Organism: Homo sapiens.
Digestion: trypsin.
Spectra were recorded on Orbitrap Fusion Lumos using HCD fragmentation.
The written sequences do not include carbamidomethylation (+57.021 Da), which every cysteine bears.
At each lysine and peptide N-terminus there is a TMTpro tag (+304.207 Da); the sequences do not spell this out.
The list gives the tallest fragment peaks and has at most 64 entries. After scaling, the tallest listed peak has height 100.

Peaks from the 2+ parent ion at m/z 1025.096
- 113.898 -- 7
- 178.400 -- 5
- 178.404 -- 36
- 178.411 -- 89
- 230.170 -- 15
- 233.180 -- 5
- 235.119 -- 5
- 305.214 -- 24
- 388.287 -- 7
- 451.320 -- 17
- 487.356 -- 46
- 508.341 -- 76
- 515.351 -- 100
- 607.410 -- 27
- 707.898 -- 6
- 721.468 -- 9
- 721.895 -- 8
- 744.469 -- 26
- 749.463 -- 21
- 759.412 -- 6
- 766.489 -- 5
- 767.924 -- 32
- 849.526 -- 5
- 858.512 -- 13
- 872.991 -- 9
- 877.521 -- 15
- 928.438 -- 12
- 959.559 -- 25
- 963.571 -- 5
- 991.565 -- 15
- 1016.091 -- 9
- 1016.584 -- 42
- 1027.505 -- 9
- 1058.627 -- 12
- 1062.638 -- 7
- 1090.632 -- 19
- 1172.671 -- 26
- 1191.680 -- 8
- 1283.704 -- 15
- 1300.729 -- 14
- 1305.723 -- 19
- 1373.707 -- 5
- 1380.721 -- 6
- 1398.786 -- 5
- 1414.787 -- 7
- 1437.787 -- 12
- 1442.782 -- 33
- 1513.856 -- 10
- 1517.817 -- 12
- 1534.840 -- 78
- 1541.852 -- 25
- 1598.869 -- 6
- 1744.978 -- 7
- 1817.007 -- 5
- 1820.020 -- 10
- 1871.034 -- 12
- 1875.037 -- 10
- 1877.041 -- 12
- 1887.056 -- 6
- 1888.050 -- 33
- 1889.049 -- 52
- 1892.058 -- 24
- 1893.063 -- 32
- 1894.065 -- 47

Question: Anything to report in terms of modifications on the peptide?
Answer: No.

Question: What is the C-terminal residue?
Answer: Lysine, i.e. K.

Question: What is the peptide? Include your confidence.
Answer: PLPHQNVTNHVGK [0.99]

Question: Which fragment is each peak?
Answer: internal PH (235.119), cleaved tag (305.214), y(1) (451.320), a(2) (487.356), y(2) (508.341), b(2) (515.351), y(3) (607.410), a(4) (721.468), b(10)^2+ (721.895), y(4) (744.469), b(4) (749.463), y(11)-NH3^2+ (759.412), y(11)^2+ (767.924), a(5) (849.526), y(5) (858.512), b(5) (877.521), y(6) (959.559), a(6) (963.571), b(6) (991.565), parent-H2O^2+ (1016.091), parent-NH3^2+ (1016.584), y(7) (1058.627), a(7) (1062.638), b(7) (1090.632), y(8) (1172.671), b(8) (1191.680), y(9)-NH3 (1283.704), y(9) (1300.729), b(9) (1305.723), a(10) (1414.787), y(10) (1437.787), b(10) (1442.782), a(11) (1513.856), y(11)-NH3 (1517.817), y(11) (1534.840), b(11) (1541.852), b(12) (1598.869)

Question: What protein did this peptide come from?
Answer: Wings apart-like protein homolog (WAPL, Q7Z5K2), residues 912 to 924.